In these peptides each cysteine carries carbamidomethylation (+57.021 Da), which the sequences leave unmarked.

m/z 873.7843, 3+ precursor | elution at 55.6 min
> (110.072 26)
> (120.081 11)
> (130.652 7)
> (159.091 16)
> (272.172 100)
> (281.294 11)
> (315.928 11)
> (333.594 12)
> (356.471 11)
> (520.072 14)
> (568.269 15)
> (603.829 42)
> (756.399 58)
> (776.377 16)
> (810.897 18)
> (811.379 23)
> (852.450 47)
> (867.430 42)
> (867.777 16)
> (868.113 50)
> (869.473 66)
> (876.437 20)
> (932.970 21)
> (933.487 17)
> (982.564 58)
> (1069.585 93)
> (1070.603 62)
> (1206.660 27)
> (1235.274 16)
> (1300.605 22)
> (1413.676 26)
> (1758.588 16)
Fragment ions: {"y2 +PR": 272.172, "y6": 756.399, "y7 +I": 869.473, "y8 +L": 982.564, "y9 +S": 1069.585, "y10 +H": 1206.660, "y10++": 603.829, "b12": 1300.605, "b13 +L": 1413.676, "y7-NH3": 852.450, "b11-H2O++": 568.269, "b16-NH3++": 867.430, "precursor-H2O+++": 867.777, "precursor-NH3+++": 868.113, "imm(H)": 110.072, "imm(F)": 120.081}
Best candidate: SSRPM(ox)YGAVTSFLHSLIIQNEPR (0.90)
Modified residues: oxidation on M5
Formula: C115H183N33O35S
Theoretical neutral mass: 2618.3275 Da
Error: +1.4 ppm
Bond coverage: 7 of 22
Protein: F-box only protein 4 (FBXO4, Q9UKT5)
Protein positions: 156-178
Species: Homo sapiens
Order taken from the database: S1-F12, I18-E21, P22-R23

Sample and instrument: Sample from Homo sapiens. Digest: trypsin. The experiment used HCD for fragmentation.